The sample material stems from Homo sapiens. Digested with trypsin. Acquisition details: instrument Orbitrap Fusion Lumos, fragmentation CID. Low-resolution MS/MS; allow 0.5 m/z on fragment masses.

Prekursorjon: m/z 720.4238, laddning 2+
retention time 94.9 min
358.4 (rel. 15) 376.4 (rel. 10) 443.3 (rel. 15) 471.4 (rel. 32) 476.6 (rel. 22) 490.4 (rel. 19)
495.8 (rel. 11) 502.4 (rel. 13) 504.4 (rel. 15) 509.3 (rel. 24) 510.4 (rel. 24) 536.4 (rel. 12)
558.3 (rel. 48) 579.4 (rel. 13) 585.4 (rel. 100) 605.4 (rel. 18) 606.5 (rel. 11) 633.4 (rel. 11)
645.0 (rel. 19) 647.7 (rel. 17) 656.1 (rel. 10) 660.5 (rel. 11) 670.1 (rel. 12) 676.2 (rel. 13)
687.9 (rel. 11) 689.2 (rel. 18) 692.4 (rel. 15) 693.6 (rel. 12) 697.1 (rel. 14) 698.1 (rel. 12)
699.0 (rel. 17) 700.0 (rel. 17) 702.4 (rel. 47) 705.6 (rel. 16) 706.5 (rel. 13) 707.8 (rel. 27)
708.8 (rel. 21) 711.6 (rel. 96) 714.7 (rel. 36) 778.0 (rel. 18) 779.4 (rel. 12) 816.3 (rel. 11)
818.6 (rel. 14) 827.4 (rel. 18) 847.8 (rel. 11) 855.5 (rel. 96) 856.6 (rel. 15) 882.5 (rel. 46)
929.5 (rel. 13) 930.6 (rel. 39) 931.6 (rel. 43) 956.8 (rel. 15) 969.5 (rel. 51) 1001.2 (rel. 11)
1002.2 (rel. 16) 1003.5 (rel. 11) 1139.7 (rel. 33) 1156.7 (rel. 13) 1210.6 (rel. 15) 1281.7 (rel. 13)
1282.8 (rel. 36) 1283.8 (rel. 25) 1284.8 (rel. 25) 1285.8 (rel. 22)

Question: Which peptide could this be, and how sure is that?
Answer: [TMT6plex]-AGLSPAEPLLSR - 0.99

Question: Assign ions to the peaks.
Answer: 585.4 is y5+ | 711.6 is parent-H2O++ | 855.5 is b7+ | 969.5 is y9+ | 558.3 is b4+ | 882.5 is y8+ | 1139.7 is y11+ | 471.4 is b3+ | 443.3 is a3+ | 856.6 is b7+ isotope

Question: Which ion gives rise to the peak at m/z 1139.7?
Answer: Ion y11+ is the peak at m/z 1139.7: the last 11 residues (GLSPAEPLLSR), charge 1+.

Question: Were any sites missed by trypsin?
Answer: None were missed.